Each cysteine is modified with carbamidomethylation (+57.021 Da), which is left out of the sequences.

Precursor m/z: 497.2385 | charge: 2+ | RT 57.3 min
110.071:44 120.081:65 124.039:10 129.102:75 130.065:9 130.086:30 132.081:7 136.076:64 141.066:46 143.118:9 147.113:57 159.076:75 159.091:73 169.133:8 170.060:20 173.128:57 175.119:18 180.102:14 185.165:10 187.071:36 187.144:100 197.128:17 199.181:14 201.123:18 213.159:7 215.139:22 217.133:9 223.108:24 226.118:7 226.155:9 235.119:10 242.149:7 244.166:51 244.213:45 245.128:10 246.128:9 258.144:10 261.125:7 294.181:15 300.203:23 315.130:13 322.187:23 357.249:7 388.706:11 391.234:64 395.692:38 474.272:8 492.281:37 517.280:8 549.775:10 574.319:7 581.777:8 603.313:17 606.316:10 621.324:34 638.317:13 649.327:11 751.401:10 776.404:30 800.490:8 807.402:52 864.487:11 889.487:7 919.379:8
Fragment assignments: imm. F = 120.081 | y1-H2O = 129.102 | y1-NH3 = 130.086 | y1 = 147.113 | a2 = 159.076 | imm. W = 159.091 | b2 = 187.071 | y2 = 294.181 | y3 = 391.234 | y6-NH3++ = 395.692 | y4-H2O = 474.272 | y4 = 492.281 | y5-H2O = 603.313 | y5 = 621.324 | y6 = 807.402
Sequence: GEWETPFK (confident)
Elemental formula: C47H64N10O14
Matched intensity: 43%
Backbone bonds with an ion: 6 of 7
Taxon: Entamoeba histolytica
Measured neutral mass: 992.462 Da
Order not shown by the fragments: G1-E2

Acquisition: Material from Entamoeba histolytica HM-1:IMSS was analysed. The sample: strain: HM-1:IMSS; material: trophozoites; genotype: empty vector (pEhEx-HA mock); treatment: DSP crosslinking; medium: BIS medium; extract: anti-HA co-immunoprecipitation eluate. Proteolysis was carried out with trypsin. For these measurements the instrument was Orbitrap Fusion Lumos.